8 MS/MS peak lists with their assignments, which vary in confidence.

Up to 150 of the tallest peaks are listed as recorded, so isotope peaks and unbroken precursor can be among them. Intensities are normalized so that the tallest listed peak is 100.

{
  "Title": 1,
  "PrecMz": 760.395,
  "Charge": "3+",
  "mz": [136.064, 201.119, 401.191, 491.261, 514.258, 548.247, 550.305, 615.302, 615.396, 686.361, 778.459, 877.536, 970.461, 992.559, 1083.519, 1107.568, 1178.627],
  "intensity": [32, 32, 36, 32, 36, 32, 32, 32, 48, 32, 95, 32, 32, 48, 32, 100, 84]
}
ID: (+57.02)-LDLDTASSQLADDVYEVVLR
ID confidence: weak, 40%
Other candidates: another sequence or form (weak, 60%)
Neutral mass: 2278.163 Da
Peak assignments:
* 778.459 = y6
* 1178.627 = y10
* 992.559 = y8
* 615.396 = y5
* 514.258 = b4
* 877.536 = y7
* 491.261 = internal-VYEV
* 970.461 = b9-H2O
* 615.302 = b5

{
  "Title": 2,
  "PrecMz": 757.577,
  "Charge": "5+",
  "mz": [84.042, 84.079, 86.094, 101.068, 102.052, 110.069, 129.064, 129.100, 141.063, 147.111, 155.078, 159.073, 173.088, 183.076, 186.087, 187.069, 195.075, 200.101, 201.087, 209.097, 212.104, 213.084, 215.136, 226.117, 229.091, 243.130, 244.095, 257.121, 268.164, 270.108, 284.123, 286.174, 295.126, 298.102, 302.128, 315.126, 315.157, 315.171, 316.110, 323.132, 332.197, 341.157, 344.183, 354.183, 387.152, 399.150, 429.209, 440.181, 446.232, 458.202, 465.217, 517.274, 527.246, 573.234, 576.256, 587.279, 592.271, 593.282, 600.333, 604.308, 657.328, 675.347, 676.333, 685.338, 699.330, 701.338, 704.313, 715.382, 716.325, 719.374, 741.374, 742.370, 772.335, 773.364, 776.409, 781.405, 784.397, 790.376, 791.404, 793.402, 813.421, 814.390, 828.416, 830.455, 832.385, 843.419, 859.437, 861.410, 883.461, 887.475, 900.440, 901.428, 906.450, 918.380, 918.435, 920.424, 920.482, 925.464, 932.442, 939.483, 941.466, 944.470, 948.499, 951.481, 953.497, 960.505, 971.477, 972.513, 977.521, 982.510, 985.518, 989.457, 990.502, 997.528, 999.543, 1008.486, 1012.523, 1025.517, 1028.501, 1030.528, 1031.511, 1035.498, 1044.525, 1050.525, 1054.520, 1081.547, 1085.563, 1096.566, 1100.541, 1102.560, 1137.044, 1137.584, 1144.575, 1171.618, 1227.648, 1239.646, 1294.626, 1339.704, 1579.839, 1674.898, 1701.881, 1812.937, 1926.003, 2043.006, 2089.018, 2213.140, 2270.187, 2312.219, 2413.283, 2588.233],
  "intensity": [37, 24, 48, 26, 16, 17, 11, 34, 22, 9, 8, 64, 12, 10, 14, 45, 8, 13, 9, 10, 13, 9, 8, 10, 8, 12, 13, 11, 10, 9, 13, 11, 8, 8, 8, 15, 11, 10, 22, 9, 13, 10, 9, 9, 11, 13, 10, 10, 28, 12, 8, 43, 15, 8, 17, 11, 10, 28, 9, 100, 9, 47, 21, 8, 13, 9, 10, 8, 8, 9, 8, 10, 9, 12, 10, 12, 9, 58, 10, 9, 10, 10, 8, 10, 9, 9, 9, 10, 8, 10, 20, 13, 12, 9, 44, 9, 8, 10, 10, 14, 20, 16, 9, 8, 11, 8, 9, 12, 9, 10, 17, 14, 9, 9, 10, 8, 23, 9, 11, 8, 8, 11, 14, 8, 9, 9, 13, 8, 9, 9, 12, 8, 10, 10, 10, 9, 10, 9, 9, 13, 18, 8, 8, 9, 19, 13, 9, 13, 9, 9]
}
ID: MQELAQVSQKLM(+15.99)EIAQQQHAQQQTAGADASANNAK via the M+1 peak
ID confidence: weak, 40%
Other candidates: MQ(+0.98)ELAQVSQKLM(+15.99)EIAQQQHAQQQTAGADASANNAK (very weak, 10%); MQELAQ(+0.98)VSQKLM(+15.99)EIAQQQHAQQQTAGADASANNAK (very weak, 10%); M(+15.99)QELAQVSQKLMEIAQQQHAQQQTAGADASANNAK via the M+1 peak (very weak, 10%); another sequence or form (very weak, 30%)
Neutral mass: 3782.849 Da (M+1 peak)
Peak assignments (first sequence):
* 604.308 = y6
* 790.376 = y8
* 86.094 = immonium L/I
* 675.347 = y7
* 918.435 = y10
* 517.274 = y5
* 446.232 = y4
* 101.068 = y2-NH3²⁺
* 110.069 = immonium H
* 989.457 = y11
* 332.197 = y3
* 244.095 = internal-GAD
* 773.364 = y16²⁺
* 587.279 = y6-NH3
* 429.209 = y4-NH3
* 315.171 = y3-NH3
* 861.410 = y9
* 971.477 = y11-H2O
* 657.328 = y7-H2O
* 1239.646 = b11-NH3
* 1339.704 = b12-CH4SO
* 147.111 = y1
* 701.338 = b6

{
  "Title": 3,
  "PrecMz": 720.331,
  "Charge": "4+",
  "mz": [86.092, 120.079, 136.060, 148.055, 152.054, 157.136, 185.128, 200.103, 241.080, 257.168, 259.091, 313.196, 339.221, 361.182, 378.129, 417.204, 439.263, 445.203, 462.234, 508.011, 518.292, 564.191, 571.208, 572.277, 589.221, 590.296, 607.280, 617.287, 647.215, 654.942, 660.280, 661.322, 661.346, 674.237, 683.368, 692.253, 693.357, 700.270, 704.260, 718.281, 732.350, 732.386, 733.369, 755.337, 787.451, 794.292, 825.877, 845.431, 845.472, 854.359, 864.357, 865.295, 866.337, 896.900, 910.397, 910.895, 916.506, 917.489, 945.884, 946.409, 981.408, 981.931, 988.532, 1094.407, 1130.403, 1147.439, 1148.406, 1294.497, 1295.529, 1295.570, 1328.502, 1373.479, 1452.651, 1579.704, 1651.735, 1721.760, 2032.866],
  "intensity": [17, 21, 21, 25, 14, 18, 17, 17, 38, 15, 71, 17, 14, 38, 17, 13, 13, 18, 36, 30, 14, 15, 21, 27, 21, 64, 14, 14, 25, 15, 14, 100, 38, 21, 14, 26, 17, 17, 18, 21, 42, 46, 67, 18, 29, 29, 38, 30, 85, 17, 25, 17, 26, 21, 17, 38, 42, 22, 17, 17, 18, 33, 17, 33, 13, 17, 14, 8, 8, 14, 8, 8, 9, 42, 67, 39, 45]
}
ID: LAQMQQLS(+79.97)HQDDDSAAAAALAAQTGER via the M+1 peak
ID confidence: weak, 60%
Other candidates: LAQMQQLSHQDDDS(+79.97)AAAAALAAQTGER via the M+1 peak (very weak, 35%)
Localization is not certain.
Neutral mass: 2877.295 Da (M+1 peak)
Peak assignments (first sequence):
* 661.322 = y6
* 590.296 = y5
* 2032.866 = b19
* 1579.704 = b14-H3PO4
* 732.350 = y7
* 1721.760 = b16-H3PO4
* 361.182 = y3
* 825.877 = b15-H3PO4²⁺
* 462.234 = y4
* 845.431 = y8
* 572.277 = b5
* 866.337 = b15-NH3²⁺
* 896.900 = b17-H3PO4²⁺
* 157.136 = a2
* 445.203 = y4-NH3
* 981.408 = b18²⁺
* 185.128 = b2
* 945.884 = b17²⁺

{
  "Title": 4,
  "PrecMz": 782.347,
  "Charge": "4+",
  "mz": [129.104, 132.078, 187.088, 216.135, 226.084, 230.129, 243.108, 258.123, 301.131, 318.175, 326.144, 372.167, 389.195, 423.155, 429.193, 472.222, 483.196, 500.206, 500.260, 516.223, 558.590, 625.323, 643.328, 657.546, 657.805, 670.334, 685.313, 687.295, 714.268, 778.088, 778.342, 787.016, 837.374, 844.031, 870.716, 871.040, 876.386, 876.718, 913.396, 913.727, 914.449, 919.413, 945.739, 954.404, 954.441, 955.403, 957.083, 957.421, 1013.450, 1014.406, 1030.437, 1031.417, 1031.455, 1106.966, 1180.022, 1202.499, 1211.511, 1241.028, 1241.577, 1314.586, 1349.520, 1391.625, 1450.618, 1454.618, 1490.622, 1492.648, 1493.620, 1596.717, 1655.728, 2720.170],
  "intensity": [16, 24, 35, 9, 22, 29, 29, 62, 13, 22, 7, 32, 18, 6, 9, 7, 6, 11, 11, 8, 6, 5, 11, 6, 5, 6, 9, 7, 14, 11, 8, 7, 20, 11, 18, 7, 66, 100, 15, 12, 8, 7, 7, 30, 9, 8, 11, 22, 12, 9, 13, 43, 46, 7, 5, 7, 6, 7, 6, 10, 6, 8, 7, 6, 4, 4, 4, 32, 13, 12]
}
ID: AWNQPGNNGQDRDPWGSSKPGGNSEGN(+0.98)GNK
ID confidence: weak, 45%
Other candidates: AWNQPGNN(+0.98)GQDRDPWGSSKPGGNSEGNGNK (very weak, 15%); AWNQPGNNGQDRDPWGSSKPGGN(+0.98)SEGNGNK (very weak, 15%); another sequence or form (very weak, 25%)
Localization is not certain.
Neutral mass: 3125.359 Da
Peak assignments (first sequence):
* 876.718 = y26³⁺ isotope
* 876.386 = y26³⁺
* 258.123 = b2
* 1031.455 = y11
* 372.167 = b3
* 243.108 = internal-NQ
* 230.129 = a2
* 318.175 = y3
* 957.421 = y28³⁺ isotope
* 837.374 = y17²⁺
* 301.131 = y6-H2O²⁺
* 1030.437 = y20²⁺
* 1655.728 = y17-H2O
* 844.031 = y25³⁺
* 957.083 = y28³⁺
* 778.088 = parent-NH3⁴⁺
* 216.135 = internal-SK
* 1014.406 = y11-NH3
* 778.342 = parent-NH3⁴⁺ isotope
* 516.223 = y11²⁺
* 326.144 = internal-PGGN
* 687.295 = y20³⁺
* 787.016 = y23³⁺
* 483.196 = b4-NH3
* 558.590 = y17³⁺
* 1180.022 = y23²⁺
* 1490.622 = b29²⁺

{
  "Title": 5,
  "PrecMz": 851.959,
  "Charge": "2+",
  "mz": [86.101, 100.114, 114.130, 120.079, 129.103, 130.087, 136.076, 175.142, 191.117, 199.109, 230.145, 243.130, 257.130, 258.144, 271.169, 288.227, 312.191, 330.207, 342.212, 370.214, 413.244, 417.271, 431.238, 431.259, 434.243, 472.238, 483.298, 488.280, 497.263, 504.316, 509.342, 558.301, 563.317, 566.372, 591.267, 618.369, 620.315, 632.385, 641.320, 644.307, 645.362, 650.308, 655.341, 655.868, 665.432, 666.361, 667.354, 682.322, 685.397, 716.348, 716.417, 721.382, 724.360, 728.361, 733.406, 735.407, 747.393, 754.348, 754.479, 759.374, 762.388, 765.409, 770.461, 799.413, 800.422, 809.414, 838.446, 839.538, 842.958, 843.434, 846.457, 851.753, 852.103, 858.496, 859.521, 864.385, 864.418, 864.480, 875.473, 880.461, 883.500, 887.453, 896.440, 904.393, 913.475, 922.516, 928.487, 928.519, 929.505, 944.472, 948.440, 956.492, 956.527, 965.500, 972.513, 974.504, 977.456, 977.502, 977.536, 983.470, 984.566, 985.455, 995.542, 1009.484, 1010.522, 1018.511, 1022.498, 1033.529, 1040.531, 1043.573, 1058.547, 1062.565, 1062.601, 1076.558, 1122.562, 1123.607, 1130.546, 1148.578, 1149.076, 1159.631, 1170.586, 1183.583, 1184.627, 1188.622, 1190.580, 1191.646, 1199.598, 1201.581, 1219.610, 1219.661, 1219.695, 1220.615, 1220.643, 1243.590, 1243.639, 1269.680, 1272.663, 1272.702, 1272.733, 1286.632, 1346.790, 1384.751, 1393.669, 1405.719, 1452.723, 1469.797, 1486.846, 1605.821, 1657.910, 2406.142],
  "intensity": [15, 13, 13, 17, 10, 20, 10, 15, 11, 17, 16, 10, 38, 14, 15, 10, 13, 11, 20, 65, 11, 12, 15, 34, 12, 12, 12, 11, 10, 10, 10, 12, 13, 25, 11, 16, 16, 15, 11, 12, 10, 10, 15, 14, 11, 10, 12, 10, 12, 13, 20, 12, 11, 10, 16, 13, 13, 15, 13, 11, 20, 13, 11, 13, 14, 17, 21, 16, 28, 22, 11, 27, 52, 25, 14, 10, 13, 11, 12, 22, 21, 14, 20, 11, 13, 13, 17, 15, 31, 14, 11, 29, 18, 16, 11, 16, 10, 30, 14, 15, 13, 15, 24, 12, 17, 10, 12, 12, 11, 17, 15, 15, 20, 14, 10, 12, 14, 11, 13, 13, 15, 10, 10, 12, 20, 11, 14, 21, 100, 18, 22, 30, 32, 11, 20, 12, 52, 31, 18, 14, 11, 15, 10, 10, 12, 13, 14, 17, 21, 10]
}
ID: (+28.03)-STLTPVVISNMDEIK(+28.03)
ID confidence: very weak, 25%
Other candidates: another sequence or form (moderate, 75%)
Neutral mass: 1701.903 Da
Peak assignments:
* 431.259 = b4
* 1272.702 = y11
* 977.502 = y8
* 842.958 = parent-H2O²⁺
* 199.109 = b2-H2O
* 839.538 = b8
* 175.142 = y1
* 1058.547 = y9-H2O
* 1486.846 = y13
* 1076.558 = y9
* 1469.797 = y13-NH3
* 312.191 = b3-H2O
* 735.407 = y13-NH3²⁺
* 864.418 = y7
* 417.271 = y3
* 330.207 = b3
* 759.374 = y6-H2O
* 413.244 = b4-H2O
* 288.227 = y2

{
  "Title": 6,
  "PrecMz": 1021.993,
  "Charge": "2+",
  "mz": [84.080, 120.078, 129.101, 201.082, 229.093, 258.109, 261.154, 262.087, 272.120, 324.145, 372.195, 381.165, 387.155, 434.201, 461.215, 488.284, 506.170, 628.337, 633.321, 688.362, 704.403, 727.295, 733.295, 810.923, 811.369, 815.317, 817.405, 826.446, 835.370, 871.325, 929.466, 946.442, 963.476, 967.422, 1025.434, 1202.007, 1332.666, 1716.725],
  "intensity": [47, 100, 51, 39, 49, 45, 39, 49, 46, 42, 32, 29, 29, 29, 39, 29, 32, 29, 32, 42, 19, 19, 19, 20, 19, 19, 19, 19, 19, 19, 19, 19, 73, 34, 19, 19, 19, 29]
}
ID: QVFLEAERFDC(+57.02)KGNDGR via the M+2 peak
ID confidence: very weak, 30%
Other candidates: another sequence or form (moderate, 70%)
Neutral mass: 2041.971 Da (M+2 peak)
Peak assignments:
* 120.078 = immonium F
* 84.080 = immonium K-NH3
* 688.362 = b6
* 461.215 = y4
* 488.284 = b4
* 817.405 = b7

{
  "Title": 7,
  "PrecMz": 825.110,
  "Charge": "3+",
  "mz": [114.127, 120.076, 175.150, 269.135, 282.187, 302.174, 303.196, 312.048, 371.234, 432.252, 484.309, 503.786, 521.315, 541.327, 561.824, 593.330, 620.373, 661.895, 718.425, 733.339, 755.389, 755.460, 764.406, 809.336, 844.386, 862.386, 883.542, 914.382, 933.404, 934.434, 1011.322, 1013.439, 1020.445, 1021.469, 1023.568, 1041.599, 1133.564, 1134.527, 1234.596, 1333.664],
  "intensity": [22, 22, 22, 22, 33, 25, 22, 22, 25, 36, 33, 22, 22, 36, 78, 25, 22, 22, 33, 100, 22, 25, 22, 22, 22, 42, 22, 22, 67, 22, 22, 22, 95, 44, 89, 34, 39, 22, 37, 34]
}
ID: (+28.03)-LQTLGLTQGTVVTISAEGEDEQK(+28.03)
ID confidence: strong, 90%
Intensity explained: 54%; Neutral mass: 2472.308 Da
Peak assignments:
* 733.339 = y6
* 1020.445 = y9
* 1023.568 = b10-H2O
* 933.404 = y8
* 862.386 = y7
* 1234.596 = y11
* 541.327 = b5
* 432.252 = y3
* 1041.599 = b10
* 1333.664 = y12
* 484.309 = b4
* 302.174 = internal-TIS
* 371.234 = b3
* 755.460 = b7
* 114.127 = a1
* 844.386 = y7-H2O
* 883.542 = b8

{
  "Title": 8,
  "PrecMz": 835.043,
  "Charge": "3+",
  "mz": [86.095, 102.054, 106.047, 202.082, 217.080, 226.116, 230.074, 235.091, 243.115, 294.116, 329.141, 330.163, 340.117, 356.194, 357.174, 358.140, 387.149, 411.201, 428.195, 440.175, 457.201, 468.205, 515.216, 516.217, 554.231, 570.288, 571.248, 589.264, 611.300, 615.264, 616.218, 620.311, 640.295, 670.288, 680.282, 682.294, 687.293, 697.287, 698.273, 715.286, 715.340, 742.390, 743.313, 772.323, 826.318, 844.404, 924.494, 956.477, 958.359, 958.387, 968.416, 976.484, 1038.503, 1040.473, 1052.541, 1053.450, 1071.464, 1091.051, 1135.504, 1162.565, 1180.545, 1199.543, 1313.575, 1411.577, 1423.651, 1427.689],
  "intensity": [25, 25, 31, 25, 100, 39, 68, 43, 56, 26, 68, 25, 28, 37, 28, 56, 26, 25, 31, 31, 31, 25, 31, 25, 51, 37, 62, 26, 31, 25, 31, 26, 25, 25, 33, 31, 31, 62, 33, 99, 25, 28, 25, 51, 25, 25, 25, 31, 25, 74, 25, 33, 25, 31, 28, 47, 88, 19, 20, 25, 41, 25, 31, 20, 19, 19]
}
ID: NDVDDGVQDIQNDVNQLADSLES
ID confidence: strong, 90%
Intensity explained: 45%; Neutral mass: 2502.107 Da
Peak assignments:
* 217.080 = y2-H2O
* 715.286 = b7
* 1071.464 = b10
* 958.387 = b9
* 230.074 = b2
* 329.141 = b3
* 697.287 = b7-H2O
* 1053.450 = b10-H2O
* 235.091 = y2
* 356.194 = internal-IQN
* 698.273 = b7-NH3
* 457.201 = internal-QNDV
* 616.218 = b6
* 687.293 = a7
* 1313.575 = b12
* 357.174 = internal-QDI
* 387.149 = internal-VDDG
* 826.318 = b8-NH3
* 844.404 = y8-H2O
* 330.163 = y3-H2O
* 86.095 = immonium L/I
* 102.054 = immonium E
* 202.082 = a2
* 1411.577 = b13-NH3

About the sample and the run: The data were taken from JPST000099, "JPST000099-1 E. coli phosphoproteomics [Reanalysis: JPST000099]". Taxonomy: Escherichia coli. The enzyme used for digestion was trypsin. Analysis was carried out on TripleTOF 5600.